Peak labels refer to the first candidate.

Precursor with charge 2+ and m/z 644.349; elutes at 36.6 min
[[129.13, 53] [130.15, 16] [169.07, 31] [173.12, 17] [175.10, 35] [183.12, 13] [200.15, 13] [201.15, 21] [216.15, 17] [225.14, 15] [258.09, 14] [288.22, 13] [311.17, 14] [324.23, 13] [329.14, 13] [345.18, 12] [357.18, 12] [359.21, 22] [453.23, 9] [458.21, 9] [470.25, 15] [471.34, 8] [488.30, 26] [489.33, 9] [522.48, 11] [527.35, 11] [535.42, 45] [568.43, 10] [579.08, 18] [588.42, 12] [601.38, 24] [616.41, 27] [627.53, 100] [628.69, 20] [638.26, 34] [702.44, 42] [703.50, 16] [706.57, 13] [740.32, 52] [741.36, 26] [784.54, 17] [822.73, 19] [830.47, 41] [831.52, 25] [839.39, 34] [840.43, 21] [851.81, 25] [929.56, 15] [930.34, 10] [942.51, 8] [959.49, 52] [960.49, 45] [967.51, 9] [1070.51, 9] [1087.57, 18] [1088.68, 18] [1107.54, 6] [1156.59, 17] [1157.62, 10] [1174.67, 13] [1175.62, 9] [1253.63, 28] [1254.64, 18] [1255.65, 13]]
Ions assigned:
175.10 y1 +R
288.22 y2 +L
359.21 y3 +A
488.30 y4 +E
601.38 y5 +L
702.44 y6 +T
830.47 y7 +Q
959.49 y8 +E
1087.57 y9 +Q
1174.67 y10 +S
201.15 b2 +LS
329.14 b3 +Q
458.21 b4 +E
929.56 b8
470.25 y4-H2O
942.51 y8-NH3
1070.51 y9-NH3
535.42 y9-H2O^2+
1156.59 y10-H2O
183.12 b2-H2O
311.17 b3-H2O
173.12 a2
489.33 y4 isotope
703.50 y6 isotope
831.52 y7 isotope
1175.62 y10 isotope
Peptide candidates:
- LSQEQTLEALR (prob. 0.99)
Formula: C54H94N16O20
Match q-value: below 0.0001
From protein: PDZ domain-containing protein 4 (Pdzd4, Q9QY39)
Residues: 29-39
Species: Mus musculus
Order not shown by the fragments: none

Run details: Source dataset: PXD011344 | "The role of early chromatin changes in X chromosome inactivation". The biological source of the sample is Mus musculus. Experimental condition: strain: TX1072 female embryonic stem cell line or derived clone; material: embryonic stem cell nuclear extract; extract: anti-FLAG immunoprecipitation, on-bead digest. The digest was prepared with trypsin. Instrument: Orbitrap Fusion, HCD. Fragment masses are of low resolution, good to about 0.5 m/z.